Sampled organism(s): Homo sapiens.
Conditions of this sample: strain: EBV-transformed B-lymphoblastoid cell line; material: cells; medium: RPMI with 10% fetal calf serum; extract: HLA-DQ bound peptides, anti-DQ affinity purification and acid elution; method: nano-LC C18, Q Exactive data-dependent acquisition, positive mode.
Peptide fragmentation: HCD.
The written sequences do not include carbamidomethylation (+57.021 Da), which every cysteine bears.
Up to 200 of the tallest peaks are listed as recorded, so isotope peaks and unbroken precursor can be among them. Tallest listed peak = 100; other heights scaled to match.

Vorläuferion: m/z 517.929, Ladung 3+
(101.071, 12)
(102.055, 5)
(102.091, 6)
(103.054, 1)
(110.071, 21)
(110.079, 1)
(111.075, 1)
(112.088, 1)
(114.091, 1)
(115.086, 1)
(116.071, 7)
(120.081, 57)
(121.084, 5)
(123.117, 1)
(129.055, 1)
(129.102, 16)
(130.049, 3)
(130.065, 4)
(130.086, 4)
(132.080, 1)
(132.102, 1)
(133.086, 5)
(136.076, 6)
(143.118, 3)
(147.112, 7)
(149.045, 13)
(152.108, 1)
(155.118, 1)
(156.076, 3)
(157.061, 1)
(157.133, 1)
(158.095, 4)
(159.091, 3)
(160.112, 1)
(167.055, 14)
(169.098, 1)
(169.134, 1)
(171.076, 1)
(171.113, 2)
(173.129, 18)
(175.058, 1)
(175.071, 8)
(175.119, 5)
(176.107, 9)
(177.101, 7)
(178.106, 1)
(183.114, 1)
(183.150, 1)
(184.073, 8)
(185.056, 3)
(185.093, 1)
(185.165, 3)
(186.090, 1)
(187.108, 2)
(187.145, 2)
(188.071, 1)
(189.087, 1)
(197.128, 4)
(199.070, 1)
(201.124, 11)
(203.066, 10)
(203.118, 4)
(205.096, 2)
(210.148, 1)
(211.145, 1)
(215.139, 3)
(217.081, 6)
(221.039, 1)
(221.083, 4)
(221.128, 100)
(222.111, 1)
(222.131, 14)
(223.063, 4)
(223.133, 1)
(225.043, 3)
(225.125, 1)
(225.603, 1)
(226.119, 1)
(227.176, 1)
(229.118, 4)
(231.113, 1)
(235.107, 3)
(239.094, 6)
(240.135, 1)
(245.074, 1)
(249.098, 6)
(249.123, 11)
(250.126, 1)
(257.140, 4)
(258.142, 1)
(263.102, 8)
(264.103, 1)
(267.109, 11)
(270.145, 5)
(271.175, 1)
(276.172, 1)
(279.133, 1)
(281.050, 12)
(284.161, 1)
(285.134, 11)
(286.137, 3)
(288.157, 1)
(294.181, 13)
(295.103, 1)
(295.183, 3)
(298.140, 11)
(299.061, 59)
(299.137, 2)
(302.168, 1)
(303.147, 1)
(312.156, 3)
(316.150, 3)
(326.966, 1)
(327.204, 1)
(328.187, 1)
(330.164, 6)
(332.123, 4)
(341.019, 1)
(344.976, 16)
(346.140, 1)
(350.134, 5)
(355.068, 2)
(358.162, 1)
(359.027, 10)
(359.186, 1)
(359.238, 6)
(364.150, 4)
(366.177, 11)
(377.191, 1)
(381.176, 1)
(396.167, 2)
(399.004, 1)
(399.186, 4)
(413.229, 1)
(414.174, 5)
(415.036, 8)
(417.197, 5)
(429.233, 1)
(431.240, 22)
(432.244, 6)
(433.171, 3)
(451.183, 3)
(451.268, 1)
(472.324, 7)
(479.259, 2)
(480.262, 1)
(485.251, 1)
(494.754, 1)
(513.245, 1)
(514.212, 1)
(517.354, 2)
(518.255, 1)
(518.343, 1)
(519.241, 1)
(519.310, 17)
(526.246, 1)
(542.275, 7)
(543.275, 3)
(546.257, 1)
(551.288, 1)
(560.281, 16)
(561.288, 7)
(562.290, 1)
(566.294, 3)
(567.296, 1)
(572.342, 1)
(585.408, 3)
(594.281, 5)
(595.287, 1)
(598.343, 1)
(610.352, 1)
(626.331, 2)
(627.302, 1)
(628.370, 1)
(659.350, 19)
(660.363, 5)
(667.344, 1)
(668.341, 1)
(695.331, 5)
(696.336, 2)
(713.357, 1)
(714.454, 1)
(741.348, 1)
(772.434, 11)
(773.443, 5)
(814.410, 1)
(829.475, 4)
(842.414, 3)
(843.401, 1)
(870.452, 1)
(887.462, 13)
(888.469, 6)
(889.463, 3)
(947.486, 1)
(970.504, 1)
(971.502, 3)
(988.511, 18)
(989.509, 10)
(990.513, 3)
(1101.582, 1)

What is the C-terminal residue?
K (lysine).

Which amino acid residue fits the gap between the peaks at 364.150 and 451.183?
The difference is 87.033, which corresponds to serine (S), residue mass 87.032.

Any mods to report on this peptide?
No, none.

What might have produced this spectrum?
TFDSLTDLVEHFK
Conf.: very high, 99%
Alternatives: nothing close

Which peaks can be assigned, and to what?
102.055 Imm-E, 110.071 Imm-H, 111.075 Imm-H 13C, 120.081 Imm-F, 121.084 Imm-F 13C, 129.102 y1-18, 130.086 y1-17, 147.112 y1, 221.128 a2, 222.131 a2 13C, 223.133 a2 13C2, 231.113 b2-18, 249.123 b2, 250.126 b2 13C, 276.172 y2-18, 294.181 y2, 295.183 y2 13C, 298.140 int(DSL-18), 312.156 int(LTD-18), 316.150 int(DSL), 328.187 int(DLV), 330.164 int(LTD), 332.123 int(FDS-18), 346.140 b3-18, 350.134 int(FDS), 364.150 b3, 366.177 int(VEH), 396.167 int(EHF-18), 413.229 y3-18, 414.174 int(EHF), 417.197 int(DSLT), 429.233 int(TDLV), 431.240 y3, 432.244 y3 13C, 433.171 b4-18, 451.183 b4, 479.259 int(LVEH), 480.262 int(LVEH) 13C, 494.754 y8^2, 513.245 int(VEHF), 542.275 y4-18, 543.275 y4-18 13C, 546.257 b5-18, 560.281 y4, 561.288 y4 13C, 562.290 y4 13C2, 659.350 y5, 772.434 y6, 773.443 y6 13C, 887.462 y7, 888.469 y7 13C, 970.504 y8-18, 988.511 y8, 989.509 y8 13C, 990.513 y8 13C2

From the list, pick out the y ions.
y1, y2, y3, y4, y5, y6, y7 and y8.